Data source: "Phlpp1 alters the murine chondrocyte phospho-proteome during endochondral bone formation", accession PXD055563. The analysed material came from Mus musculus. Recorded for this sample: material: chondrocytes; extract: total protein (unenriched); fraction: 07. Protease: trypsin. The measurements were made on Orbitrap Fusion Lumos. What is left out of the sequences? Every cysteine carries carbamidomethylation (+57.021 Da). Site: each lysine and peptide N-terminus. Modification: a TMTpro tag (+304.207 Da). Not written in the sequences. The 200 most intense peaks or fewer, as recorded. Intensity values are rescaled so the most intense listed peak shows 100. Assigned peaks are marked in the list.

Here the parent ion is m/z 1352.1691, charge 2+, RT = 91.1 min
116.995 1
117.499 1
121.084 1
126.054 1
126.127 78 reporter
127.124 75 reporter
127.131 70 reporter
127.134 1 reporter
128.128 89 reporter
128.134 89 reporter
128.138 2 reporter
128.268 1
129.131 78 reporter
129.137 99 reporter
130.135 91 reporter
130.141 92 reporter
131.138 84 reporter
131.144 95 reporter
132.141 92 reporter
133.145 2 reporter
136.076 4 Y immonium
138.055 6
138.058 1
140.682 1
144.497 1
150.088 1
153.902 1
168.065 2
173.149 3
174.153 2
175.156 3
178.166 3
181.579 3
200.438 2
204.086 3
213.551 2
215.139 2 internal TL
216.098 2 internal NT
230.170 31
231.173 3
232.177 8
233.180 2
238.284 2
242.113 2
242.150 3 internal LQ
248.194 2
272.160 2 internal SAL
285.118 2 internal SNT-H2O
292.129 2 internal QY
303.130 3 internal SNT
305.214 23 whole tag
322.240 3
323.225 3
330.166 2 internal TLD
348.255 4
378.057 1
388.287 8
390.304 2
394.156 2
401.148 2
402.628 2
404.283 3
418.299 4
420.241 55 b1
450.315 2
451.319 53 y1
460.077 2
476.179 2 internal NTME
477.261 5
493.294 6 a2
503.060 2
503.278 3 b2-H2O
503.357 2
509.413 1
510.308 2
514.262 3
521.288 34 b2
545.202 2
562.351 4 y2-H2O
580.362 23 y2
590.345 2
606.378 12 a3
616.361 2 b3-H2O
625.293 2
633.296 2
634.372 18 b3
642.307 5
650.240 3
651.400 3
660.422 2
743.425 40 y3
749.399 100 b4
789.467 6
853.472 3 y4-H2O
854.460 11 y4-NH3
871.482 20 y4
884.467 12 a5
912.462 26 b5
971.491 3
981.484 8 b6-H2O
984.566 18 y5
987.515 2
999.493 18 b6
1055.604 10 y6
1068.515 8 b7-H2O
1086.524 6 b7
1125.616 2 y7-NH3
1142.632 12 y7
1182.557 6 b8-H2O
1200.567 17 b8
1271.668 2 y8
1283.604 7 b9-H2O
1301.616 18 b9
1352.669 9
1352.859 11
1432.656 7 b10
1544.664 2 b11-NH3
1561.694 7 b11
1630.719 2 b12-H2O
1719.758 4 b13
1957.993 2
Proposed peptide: DTLDYSSNTMESALQYEK
Probability: 99%
Modifications: only the fixed ones
Molecular formula: C104[13C]14H185N23[15N]4O42S
Cleavages seen: 17 of 17
Protein's organism: Mus musculus
Precursor neutral mass: 2702.324 Da